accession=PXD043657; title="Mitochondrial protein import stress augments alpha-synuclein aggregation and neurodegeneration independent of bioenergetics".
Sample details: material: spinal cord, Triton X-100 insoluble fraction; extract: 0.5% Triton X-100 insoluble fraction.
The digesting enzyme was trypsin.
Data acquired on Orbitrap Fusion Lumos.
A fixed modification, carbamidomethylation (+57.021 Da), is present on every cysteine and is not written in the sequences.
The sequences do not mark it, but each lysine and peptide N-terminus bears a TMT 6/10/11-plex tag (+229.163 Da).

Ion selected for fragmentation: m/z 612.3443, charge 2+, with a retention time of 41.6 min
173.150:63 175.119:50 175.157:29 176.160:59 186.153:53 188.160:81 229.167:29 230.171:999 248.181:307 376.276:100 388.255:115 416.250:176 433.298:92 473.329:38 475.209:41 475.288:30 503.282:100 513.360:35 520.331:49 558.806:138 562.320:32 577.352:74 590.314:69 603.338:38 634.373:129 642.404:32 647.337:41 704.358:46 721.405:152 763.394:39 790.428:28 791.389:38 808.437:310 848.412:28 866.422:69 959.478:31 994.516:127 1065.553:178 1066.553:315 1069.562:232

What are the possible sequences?
1) WSSGGSGK 99%

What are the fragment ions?
230.171 [tag ion] | 376.276 [y(1)] | 388.255 [a(1)] | 416.250 [b(1)] | 433.298 [y(2)] | 475.288 [a(2)] | 503.282 [b(2)] | 520.331 [y(3)] | 562.320 [a(3)] | 577.352 [y(4)] | 590.314 [b(3)] | 603.338 [prec-18^2] | 634.373 [y(5)] | 647.337 [b(4)] | 704.358 [b(5)] | 721.405 [y(6)] | 763.394 [a(6)] | 790.428 [y(7)-18] | 791.389 [b(6)] | 808.437 [y(7)] | 848.412 [b(7)]